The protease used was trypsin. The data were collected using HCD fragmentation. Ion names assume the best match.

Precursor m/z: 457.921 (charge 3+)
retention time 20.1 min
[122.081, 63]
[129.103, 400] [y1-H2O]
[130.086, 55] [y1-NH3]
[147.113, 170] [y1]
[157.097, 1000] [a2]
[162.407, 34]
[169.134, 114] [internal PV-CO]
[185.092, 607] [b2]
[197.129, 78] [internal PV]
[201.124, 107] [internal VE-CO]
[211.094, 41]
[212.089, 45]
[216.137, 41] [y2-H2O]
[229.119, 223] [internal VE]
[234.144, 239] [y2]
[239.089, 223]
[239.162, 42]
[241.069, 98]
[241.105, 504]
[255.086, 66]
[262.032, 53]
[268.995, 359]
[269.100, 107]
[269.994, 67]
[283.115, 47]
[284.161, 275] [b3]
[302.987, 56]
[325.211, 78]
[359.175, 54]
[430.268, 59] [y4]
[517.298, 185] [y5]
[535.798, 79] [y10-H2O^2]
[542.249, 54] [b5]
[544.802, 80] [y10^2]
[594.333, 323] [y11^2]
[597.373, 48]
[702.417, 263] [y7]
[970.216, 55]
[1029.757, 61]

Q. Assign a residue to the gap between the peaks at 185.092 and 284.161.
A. They sit 99.069 apart, and that matches valine (V) (residue mass 99.068).

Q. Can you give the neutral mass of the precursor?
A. 1370.741 Da, obtained as 3 × (m/z − 1.00728).

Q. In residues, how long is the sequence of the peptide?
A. 13 residues long.

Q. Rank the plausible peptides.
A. SPVEEKGKSPVSK
Conf.: 0.99

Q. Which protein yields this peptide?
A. Neurofilament medium polypeptide (NEFM, P07197), residues 659 to 671.

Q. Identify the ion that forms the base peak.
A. The peak at m/z 157.097 is assigned to a2, which represents the first 2 residues (SP), charge 1+, minus CO.

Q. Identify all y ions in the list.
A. y1, y2, y4, y5, y7, y10 and y11.

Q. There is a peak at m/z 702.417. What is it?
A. The annotation at m/z 702.417 is y7, which stands for the last 7 residues (GKSPVSK), charge 1+.